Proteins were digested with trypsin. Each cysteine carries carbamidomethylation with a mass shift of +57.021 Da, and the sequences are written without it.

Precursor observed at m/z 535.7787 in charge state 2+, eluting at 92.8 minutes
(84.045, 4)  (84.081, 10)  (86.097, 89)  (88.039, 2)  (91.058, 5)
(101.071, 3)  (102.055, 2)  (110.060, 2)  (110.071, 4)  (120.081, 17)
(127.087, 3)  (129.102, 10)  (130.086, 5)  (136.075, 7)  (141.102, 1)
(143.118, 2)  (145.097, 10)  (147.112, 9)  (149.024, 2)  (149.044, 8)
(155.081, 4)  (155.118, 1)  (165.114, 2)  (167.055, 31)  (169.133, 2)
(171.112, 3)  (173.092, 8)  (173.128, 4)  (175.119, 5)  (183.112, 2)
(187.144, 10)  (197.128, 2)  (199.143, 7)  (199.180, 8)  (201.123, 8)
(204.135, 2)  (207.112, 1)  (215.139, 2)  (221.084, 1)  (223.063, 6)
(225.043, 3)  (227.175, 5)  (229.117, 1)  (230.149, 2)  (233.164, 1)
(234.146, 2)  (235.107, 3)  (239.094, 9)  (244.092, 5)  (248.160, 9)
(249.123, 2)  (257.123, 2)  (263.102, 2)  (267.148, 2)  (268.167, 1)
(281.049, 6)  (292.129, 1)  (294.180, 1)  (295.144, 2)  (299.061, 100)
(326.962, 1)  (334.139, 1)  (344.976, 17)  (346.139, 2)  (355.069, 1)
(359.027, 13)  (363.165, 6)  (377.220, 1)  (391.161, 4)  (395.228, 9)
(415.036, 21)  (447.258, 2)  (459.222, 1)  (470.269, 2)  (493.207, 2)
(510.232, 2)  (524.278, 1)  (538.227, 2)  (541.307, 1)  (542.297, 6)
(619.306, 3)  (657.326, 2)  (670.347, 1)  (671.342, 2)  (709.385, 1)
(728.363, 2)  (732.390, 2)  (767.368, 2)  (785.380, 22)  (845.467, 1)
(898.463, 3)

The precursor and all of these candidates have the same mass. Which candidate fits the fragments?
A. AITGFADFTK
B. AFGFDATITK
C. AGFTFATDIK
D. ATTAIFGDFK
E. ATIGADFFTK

E, that is, ATIGADFFTK.

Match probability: 99%
Assigned peaks: [(84.081, "Imm-K-17"), (86.097, "Imm-L/I"), (88.039, "Imm-D"), (120.081, "Imm-F"), (129.102, "y1-18"), (130.086, "y1-17"), (145.097, "a2"), (147.112, "y1"), (155.081, "b2-18"), (173.092, "b2"), (230.149, "y2-18"), (244.092, "internal-GAD"), (248.160, "y2"), (268.167, "b3-18"), (334.139, "internal-ADF"), (377.220, "y3-18"), (391.161, "internal-GADF"), (395.228, "y3"), (542.297, "y4"), (657.326, "y5"), (728.363, "y6"), (767.368, "y7-18"), (785.380, "y7"), (898.463, "y8")]